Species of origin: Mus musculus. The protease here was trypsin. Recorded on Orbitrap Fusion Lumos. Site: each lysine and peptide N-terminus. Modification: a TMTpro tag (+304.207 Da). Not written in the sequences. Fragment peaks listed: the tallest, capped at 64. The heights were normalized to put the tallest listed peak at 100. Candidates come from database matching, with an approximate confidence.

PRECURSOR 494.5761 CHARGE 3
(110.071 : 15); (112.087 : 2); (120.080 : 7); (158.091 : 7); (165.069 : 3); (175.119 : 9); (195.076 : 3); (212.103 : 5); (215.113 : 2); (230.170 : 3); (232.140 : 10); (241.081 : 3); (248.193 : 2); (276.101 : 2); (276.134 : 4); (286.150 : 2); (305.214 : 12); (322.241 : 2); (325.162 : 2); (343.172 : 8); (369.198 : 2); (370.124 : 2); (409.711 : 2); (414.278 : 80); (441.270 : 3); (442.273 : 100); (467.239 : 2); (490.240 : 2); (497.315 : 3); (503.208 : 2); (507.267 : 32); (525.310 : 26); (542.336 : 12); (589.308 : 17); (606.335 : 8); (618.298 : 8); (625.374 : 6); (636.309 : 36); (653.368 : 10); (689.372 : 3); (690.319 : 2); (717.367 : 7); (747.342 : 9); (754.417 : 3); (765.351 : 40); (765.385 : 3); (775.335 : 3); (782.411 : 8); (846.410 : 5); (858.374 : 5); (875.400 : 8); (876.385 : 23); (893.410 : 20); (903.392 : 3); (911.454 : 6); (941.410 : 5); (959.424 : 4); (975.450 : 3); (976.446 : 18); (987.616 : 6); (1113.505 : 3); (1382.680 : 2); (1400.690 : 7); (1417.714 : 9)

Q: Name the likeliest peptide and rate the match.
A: HM(ox)QEEFQGR (99%)

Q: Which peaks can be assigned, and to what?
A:
| m/z | ion |
|---|---|
| 110.071 | Imm-H |
| 112.087 | Imm-R-NH3 |
| 120.080 | Imm-F |
| 158.091 | y1-NH3+ |
| 175.119 | y1+ |
| 215.113 | y2-NH3+ |
| 232.140 | y2+ |
| 276.101 | internal M(ox)Q |
| 276.134 | internal FQ |
| 286.150 | b2-H2O++ |
| 305.214 | intact tag |
| 343.172 | y3-NH3+ |
| 414.278 | a1+ |
| 442.273 | b1+ |
| 490.240 | y4-NH3+ |
| 507.267 | y4+ |
| 525.310 | b2-CH4SO+ |
| 589.308 | b2+ |
| 618.298 | y5-H2O+ |
| 636.309 | y5+ |
| 653.368 | b3-CH4SO+ |
| 689.372 | a3+ |
| 717.367 | b3+ |
| 747.342 | y6-H2O+ |
| 765.351 | y6+ |
| 782.411 | b4-CH4SO+ |
| 846.410 | b4+ |
| 875.400 | y7-H2O+ |
| 876.385 | y7-NH3+ |
| 893.410 | y7+ |
| 911.454 | b5-CH4SO+ |
| 975.450 | b5+ |
| 976.446 | y8-CH4SO+ |

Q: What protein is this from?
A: GPI ethanolamine phosphate transferase 3, catalytic subunit (Pigo, Q9JJI6), residues 804 to 812.

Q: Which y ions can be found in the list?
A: y1, y2, y4, y5, y6 and y7.

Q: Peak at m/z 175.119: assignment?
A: The peak at m/z 175.119 comes from y1+, that is, the last residue (R), charge 1+.

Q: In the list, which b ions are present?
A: b1, b2, b3, b4 and b5.